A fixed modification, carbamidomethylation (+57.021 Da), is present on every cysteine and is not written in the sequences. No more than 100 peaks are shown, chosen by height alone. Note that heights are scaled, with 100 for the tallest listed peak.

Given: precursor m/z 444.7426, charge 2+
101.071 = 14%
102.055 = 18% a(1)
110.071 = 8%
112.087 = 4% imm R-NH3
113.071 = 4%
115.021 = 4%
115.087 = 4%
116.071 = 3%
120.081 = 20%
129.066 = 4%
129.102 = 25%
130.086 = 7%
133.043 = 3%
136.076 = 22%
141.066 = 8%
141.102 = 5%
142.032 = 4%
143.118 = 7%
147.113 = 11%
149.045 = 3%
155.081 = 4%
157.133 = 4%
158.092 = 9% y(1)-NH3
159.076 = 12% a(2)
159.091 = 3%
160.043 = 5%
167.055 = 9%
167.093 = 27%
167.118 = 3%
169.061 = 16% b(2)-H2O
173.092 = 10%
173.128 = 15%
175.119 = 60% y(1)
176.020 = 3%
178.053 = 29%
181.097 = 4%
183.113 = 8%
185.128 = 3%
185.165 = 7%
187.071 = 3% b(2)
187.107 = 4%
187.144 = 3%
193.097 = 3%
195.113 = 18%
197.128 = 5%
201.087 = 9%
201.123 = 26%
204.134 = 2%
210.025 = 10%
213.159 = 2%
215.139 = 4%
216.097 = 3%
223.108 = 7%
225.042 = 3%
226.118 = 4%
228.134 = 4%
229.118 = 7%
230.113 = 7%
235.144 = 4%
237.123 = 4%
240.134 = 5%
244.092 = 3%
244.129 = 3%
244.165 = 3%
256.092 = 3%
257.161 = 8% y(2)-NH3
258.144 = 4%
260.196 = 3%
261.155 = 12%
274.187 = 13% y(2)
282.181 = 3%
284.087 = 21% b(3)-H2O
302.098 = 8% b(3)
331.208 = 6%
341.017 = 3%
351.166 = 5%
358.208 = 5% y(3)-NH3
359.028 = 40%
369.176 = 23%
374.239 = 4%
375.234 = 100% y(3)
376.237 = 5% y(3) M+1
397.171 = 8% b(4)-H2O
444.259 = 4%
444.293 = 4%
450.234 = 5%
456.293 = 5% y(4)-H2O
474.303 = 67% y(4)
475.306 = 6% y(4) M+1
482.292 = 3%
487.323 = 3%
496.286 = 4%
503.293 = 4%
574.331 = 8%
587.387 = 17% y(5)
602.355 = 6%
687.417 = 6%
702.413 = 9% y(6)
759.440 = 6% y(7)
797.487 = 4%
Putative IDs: {"EGDLVTVR": 0.99}
Mods: none
Calculated monoisotopic mass: 887.4712 Da
Error: -0.7 ppm
Matched intensity: 41%
Cleavages seen: 7 of 7
Measured neutral mass: 887.471 Da

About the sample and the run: The sample was obtained from Macrostomum lignano. enzyme=trypsin. Acquisition details: instrument Q Exactive, fragmentation HCD.